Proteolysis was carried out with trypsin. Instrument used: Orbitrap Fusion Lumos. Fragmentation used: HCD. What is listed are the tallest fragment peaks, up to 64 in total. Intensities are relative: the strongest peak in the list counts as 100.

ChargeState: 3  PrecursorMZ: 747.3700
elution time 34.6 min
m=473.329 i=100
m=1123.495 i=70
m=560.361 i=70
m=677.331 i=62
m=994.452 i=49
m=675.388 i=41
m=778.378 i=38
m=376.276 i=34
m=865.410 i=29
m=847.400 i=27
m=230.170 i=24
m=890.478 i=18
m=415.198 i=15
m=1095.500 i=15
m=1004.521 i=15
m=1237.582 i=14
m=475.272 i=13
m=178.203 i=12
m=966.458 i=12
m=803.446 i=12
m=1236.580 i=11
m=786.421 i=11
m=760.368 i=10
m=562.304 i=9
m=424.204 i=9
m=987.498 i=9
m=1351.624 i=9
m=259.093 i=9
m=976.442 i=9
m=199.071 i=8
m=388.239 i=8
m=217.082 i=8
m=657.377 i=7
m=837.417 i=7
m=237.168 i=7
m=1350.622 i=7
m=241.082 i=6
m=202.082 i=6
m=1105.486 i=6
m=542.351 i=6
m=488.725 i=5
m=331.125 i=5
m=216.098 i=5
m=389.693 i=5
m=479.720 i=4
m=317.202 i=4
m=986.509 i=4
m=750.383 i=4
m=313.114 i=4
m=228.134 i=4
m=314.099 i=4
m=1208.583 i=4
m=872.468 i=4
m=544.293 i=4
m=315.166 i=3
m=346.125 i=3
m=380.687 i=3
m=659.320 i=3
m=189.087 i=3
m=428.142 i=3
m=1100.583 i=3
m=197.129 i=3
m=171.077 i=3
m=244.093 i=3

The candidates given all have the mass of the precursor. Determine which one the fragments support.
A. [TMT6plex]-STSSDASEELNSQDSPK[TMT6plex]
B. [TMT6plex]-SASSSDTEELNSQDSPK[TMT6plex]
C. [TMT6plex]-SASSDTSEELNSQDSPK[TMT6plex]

The answer is C. The b and y ion matches total 15 for A, 17 for B and 19 for C.

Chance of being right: 0.99
Ions assigned: 376.276: y1 | 473.329: y2 | 237.168: y2 2+ | 560.361: y3 | 675.388: y4 | 803.446: y5 | 890.478: y6 | 1004.521: y7 | 317.202: b1 | 388.239: b2 | 475.272: b3 | 562.304: b4 | 677.331: b5 | 778.378: b6 | 865.410: b7 | 994.452: b8 | 1123.495: b9 | 1236.580: b10 | 1350.622: b11 | 542.351: y3-H2O | 657.377: y4-H2O | 786.421: y5-NH3 | 872.468: y6-H2O | 986.509: y7-H2O | 987.498: y7-NH3 | 1100.583: y8-NH3 | 544.293: b4-H2O | 659.320: b5-H2O | 760.368: b6-H2O | 847.400: b7-H2O | 976.442: b8-H2O | 1105.486: b9-H2O | 750.383: a6 | 837.417: a7 | 966.458: a8 | 1095.500: a9 | 1208.583: a10 | 171.077: internal TS-H2O | 189.087: internal TS | 199.071: internal DT-H2O | 202.082: internal NS | 216.098: internal SQ | 217.082: internal DT | 228.134: internal LN | 241.082: internal EE-H2O | 244.093: internal QD | 259.093: internal EE | 313.114: internal SQD-H2O | 315.166: internal LNS | 331.125: internal SQD | 346.125: internal SEE | 230.170: cleaved tag | 1237.582: b10 13C | 1351.624: b11 13C